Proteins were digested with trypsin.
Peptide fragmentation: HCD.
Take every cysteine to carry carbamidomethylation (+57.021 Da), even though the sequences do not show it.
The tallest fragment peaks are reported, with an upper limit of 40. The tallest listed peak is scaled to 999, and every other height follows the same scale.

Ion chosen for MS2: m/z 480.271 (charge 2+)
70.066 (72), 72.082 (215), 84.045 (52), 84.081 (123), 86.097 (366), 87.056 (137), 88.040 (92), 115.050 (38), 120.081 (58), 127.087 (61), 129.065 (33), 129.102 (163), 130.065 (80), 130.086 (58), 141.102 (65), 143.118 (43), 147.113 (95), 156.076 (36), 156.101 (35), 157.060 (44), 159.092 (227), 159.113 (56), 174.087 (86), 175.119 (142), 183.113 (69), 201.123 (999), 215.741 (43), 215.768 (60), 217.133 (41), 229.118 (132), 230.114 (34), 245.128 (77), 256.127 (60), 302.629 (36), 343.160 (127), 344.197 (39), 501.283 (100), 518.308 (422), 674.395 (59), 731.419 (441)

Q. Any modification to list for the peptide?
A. No modifications to list.

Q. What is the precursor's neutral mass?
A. Computed: 958.527 Da. Method: (m/z − 1.00728) × 2.

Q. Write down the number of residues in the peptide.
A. A total of 9 residues.

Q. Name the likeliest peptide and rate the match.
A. DLGGVPFVR
Certainty: 99%

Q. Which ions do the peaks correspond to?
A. 175.119 y1; 518.308 y4; 674.395 y6; 731.419 y7; 229.118 b2; 343.160 b4; 501.283 y4-NH3; 88.040 a1; 201.123 a2; 87.056 int(GG-CO); 115.050 int(GG); 217.133 int(PF-CO); 245.128 int(PF); 344.197 int(VPF); 70.066 imm(P); 72.082 imm(V); 86.097 imm(L/I); 120.081 imm(F)

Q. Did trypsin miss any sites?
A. No site was missed.

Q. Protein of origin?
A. Fatty acid amide hydrolase 1 (A0A068YAJ8), residues 172 to 180.